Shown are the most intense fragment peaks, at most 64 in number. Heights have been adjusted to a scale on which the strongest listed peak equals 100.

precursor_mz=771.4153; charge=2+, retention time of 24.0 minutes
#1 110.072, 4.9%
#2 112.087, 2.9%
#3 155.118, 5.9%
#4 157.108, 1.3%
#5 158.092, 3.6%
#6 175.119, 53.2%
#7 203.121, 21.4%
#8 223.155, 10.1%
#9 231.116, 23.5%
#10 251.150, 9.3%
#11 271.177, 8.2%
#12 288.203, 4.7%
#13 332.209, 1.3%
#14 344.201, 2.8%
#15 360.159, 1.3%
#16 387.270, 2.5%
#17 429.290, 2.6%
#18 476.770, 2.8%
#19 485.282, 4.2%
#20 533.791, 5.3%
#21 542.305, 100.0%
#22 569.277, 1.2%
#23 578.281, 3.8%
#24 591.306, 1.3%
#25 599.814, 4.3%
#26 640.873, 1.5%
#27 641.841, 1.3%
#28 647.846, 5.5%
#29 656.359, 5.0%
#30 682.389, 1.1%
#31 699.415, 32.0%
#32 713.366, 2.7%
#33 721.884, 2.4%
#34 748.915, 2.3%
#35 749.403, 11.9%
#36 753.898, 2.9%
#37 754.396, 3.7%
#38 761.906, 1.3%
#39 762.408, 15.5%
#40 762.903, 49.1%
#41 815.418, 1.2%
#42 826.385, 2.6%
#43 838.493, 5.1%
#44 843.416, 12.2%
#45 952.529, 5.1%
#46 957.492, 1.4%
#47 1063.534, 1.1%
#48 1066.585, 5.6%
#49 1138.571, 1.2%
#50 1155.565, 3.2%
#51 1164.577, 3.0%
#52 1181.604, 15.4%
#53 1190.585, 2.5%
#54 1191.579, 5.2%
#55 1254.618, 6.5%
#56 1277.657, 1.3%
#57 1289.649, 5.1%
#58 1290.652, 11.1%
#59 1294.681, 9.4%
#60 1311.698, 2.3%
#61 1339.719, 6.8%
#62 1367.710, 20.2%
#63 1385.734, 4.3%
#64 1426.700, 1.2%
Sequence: VMIDNNRPNTVLR
Assignment confidence: 0.99
Modified residues: none | Molecular formula: C64H112N22O20S | Calculated monoisotopic mass: 1540.8144 Da | Mass error: +1.1 ppm | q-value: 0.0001 | Measured neutral mass: 1540.816 Da
Fragment annotation:
175.12 → y1+
288.20 → y2+
387.27 → y3+
699.42 → y6+
485.28 → y8++
542.31 → y9++
599.81 → y10++
1311.70 → y11+
656.36 → y11++
721.88 → y12++
231.12 → b2+
344.20 → b3+
843.42 → b7+
1155.57 → b10+
578.28 → b10++
1254.62 → b11+
1367.71 → b12+
157.11 → y1-H2O+
158.09 → y1-NH3+
271.18 → y2-NH3+
682.39 → y6-NH3+
838.49 → y7-NH3+
952.53 → y8-NH3+
476.77 → y8-NH3++
1066.59 → y9-NH3+
533.79 → y9-NH3++
1181.60 → y10-NH3+
591.31 → y10-NH3++
1294.68 → y11-NH3+
647.85 → y11-NH3++
713.37 → y12-NH3++
826.39 → b7-NH3+
569.28 → b10-H2O++
203.12 → a2+
815.42 → a7+
1339.72 → a12+
762.41 → prec-H2O++
762.90 → prec-NH3++
360.16 → MID internal
112.09 → immonium R-NH3

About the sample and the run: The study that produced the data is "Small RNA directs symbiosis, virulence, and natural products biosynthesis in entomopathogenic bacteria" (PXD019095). The biological material was derived from Photorhabdus laumondii. Cleaved with trypsin. Instrument | Q Exactive.